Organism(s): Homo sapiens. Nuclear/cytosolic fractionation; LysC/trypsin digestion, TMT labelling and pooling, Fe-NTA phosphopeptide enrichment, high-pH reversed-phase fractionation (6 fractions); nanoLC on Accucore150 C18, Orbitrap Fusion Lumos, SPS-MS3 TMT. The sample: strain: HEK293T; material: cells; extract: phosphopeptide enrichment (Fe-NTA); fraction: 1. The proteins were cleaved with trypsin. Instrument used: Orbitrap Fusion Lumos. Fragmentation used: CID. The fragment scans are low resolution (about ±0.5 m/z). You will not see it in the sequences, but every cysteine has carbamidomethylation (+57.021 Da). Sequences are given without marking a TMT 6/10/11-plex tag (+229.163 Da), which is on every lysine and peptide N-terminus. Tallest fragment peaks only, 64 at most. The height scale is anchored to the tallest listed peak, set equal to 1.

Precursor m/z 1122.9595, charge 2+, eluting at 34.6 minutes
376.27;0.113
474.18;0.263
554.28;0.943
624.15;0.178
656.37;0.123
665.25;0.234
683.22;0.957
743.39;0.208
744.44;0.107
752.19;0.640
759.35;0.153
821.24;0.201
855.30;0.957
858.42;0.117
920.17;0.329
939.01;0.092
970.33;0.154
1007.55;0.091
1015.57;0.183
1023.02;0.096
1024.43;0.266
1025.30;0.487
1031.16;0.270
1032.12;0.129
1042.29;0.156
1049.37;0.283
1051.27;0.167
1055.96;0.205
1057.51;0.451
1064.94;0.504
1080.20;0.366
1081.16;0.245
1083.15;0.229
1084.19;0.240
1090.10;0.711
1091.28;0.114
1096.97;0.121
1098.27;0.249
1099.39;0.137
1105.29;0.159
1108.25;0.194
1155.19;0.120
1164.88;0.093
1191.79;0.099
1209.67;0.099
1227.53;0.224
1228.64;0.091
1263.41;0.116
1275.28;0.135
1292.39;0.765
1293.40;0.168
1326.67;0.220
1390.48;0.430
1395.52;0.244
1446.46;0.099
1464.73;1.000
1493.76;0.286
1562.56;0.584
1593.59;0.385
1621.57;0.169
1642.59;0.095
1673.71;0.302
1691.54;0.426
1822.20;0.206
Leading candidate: EDYDS(ph)VEQDGDEPGPQR - very strong, 99%
Molecular formula: C86[13C]4H135N23[15N]O41P
Error: -0.6 ppm
Share of listed intensity explained: 49%
Bonds covered: 9 of 16
Species: Homo sapiens
Measured neutral mass: 2243.904 Da
Peaks accounted for: 683.22 (y6), 855.30 (y8), 554.28 (y5), 1292.39 (b9-H3PO4), 752.19 (b4), 1562.56 (b11), 1390.48 (b9), 1691.54 (b12), 1593.59 (b12-H3PO4), 1673.71 (y15-H3PO4), 1049.37 (b7-H3PO4), 474.18 (b2), 1098.27 (y10), 1395.52 (y13-H3PO4), 665.25 (y6-H2O), 1227.53 (y11), 1326.67 (y12), 821.24 (b5-H3PO4), 1293.40 (b9-H3PO4 M+1), 970.33 (y9), 1099.39 (y10 M+1), 1228.64 (y11 M+1)